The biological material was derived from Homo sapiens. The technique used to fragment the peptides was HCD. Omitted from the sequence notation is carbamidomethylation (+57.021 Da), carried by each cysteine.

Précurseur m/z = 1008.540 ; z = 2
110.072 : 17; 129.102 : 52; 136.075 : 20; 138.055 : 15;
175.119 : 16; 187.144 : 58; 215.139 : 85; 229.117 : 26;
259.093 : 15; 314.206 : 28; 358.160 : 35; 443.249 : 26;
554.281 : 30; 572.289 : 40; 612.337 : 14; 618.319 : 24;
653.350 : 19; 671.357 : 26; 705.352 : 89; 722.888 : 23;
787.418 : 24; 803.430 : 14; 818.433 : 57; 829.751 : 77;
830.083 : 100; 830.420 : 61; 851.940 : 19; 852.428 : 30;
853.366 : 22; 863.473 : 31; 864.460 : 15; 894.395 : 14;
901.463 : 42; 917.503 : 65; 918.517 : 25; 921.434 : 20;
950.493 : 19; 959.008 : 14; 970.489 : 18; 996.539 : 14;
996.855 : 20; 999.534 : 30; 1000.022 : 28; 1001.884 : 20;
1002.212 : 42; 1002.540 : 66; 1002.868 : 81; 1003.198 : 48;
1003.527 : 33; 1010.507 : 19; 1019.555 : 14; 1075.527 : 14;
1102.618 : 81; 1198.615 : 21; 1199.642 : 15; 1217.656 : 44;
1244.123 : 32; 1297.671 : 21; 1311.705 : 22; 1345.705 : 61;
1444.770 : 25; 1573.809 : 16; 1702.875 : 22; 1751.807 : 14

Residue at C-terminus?
Valine, V.

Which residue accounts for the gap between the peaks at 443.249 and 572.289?
The spacing comes out at 129.040. That corresponds to glutamate (E), residue mass 129.043.

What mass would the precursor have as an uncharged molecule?
Taking the proton mass 1.00728 off the m/z and then multiplying by 2 gives 2015.065 Da.

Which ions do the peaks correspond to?
618.319 y5, 705.352 y6 +S, 818.433 y7 +I, 917.503 y8 +V, 1102.618 y10 +GK, 1217.656 y11 +D, 1345.705 y12 +Q, 1444.770 y13 +V, 722.888 y13^2, 1573.809 y14 +E, 787.418 y14^2, 1702.875 y15 +E, 851.940 y15^2, 901.463 y16^2 +V, 215.139 b2 +TI, 314.206 b3 +V, 443.249 b4 +E, 572.289 b5 +E, 671.357 b6 +V, 1198.615 b11, 1311.705 b12 +I, 229.117 y2-NH3, 358.160 y3-NH3, 1199.642 y11-H2O, 554.281 b5-H2O, 653.350 b6-H2O, 187.144 a2, 999.534 p-H2O^2, 1000.022 p-NH3^2, 259.093 internal-EE

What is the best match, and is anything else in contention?
* TIVEEVQDGKVISSREQV, probability 99%

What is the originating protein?
Keratin, type I cytoskeletal 17 (KRT17, Q04695), residues 410 to 427.

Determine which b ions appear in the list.
b2, b3, b4, b5, b6, b11 and b12.

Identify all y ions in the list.
y5, y6, y7, y8, y10, y11, y12, y13, y14, y15 and y16.

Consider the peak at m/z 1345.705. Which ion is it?
Ion y12 is the peak at m/z 1345.705: the last 12 residues (QDGKVISSREQV), charge 1+.